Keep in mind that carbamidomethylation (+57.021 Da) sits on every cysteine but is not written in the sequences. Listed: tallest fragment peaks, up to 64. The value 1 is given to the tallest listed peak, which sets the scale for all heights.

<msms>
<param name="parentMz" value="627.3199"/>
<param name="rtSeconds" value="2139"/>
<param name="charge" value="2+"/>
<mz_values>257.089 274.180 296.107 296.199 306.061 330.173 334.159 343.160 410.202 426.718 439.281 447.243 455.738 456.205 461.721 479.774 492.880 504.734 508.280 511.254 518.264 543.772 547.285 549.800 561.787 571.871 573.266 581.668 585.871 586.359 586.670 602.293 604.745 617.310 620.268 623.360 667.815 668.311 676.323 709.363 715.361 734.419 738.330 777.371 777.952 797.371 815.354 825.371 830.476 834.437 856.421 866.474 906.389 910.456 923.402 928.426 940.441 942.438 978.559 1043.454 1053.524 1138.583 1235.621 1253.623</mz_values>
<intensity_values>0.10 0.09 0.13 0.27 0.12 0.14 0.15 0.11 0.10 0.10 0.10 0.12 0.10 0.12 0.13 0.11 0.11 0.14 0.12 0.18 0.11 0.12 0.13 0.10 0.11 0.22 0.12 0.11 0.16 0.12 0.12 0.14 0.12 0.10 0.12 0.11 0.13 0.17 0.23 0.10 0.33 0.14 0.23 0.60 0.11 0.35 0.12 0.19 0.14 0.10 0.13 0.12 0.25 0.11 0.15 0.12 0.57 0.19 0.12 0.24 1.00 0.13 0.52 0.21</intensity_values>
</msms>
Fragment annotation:
  676.323 y5
  777.371 y6
  940.441 y7
  1053.524 y8
  734.419 b6
  978.559 b8
  1138.583 b9
  923.402 y7-NH3
  461.721 y7-H2O^2+
  518.264 y8-H2O^2+
  296.199 b3-H2O
Peptide: VTIYTRPFCP
Reliability: 99%
Modifications: only the fixed ones; Calculated mass: 1252.6274 Da; Mass error: -1.7 ppm; Backbone bonds with an ion: 7 of 9

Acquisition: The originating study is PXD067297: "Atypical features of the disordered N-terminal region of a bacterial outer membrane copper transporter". Organism of origin: Caulobacter vibrioides NA1000. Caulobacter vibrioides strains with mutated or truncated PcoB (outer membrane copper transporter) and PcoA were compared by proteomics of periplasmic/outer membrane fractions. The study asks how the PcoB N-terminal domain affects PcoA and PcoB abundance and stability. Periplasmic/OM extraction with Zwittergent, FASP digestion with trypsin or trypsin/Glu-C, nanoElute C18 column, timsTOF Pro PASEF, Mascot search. The sample: strain: NA1000; medium: PYE. Peptides were generated by digestion with trypsin. Instrument = timsTOF Pro.